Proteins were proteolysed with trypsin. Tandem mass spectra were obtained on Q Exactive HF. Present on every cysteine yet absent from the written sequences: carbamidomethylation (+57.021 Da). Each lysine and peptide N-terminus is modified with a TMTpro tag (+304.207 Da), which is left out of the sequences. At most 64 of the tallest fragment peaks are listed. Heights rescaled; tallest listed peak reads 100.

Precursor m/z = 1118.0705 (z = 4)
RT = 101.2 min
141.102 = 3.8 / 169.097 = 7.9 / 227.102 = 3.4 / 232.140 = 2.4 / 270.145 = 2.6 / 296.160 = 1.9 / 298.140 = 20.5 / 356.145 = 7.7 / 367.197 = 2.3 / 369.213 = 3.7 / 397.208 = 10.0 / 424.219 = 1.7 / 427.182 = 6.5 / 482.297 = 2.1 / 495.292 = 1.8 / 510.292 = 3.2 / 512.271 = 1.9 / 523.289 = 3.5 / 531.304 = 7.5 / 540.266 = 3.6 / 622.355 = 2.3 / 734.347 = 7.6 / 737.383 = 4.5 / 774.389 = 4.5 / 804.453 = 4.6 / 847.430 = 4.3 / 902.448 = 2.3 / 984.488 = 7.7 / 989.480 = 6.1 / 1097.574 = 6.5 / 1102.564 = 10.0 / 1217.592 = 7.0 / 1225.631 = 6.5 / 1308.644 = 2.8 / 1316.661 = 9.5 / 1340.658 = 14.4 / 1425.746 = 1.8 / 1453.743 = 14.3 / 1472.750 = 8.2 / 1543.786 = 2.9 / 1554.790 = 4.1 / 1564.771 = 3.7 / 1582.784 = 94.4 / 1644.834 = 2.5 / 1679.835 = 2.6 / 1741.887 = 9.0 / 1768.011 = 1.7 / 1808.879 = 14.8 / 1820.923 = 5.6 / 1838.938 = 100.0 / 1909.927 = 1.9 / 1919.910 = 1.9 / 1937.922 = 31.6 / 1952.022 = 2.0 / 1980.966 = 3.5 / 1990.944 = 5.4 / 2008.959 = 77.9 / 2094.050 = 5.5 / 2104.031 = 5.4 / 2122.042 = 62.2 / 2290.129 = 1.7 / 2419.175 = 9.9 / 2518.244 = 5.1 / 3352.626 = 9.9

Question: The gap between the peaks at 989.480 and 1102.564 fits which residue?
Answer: Observed difference: 113.084. Matching residue: leucine or isoleucine (L/I). Residue mass: 113.084.

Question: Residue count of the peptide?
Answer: A total of 39 residues.

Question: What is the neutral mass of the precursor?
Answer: It is 4468.253 Da, since (m/z − 1.00728) × 4 gives that value.

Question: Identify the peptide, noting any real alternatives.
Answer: GCPDLHLQDLEPEEALPAEVLPPTAGVVDLSQGADWLGR - secure, 99%

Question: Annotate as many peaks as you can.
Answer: int(PA-CO) = 141.102 | int(PA) = 169.097 | int(EP) = 227.102 | y2 = 232.140 | int(PTA) = 270.145 | int(PPT) = 296.160 | int(PAE) = 298.140 | int(EPE) = 356.145 | int(PPTA) = 367.197 | int(PAEV) = 397.208 | int(PPTAG) = 424.219 | int(PEEA) = 427.182 | int(PAEVL) = 510.292 | int(PPTAGV) = 523.289 | y4 = 531.304 | int(PEEAL) = 540.266 | b4 = 734.347 | y7 = 774.389 | b5 = 847.430 | y8 = 902.448 | b6 = 984.488 | y9 = 989.480 | b7 = 1097.574 | y10 = 1102.564 | y11 = 1217.592 | b8 = 1225.631 | y12 = 1316.661 | b9 = 1340.658 | a10 = 1425.746 | b10 = 1453.743 | y14 = 1472.750 | y15 = 1543.786 | a11 = 1554.790 | b11-H2O = 1564.771 | b11 = 1582.784 | y16 = 1644.834 | b12 = 1679.835 | y17 = 1741.887 | b13 = 1808.879 | y18-H2O = 1820.923 | y18 = 1838.938 | a14 = 1909.927 | b14-H2O = 1919.910 | b14 = 1937.922 | y19 = 1952.022 | a15 = 1980.966 | b15-H2O = 1990.944 | b15 = 2008.959 | a16 = 2094.050 | b16-H2O = 2104.031 | b16 = 2122.042 | b18 = 2290.129 | b19 = 2419.175 | b20 = 2518.244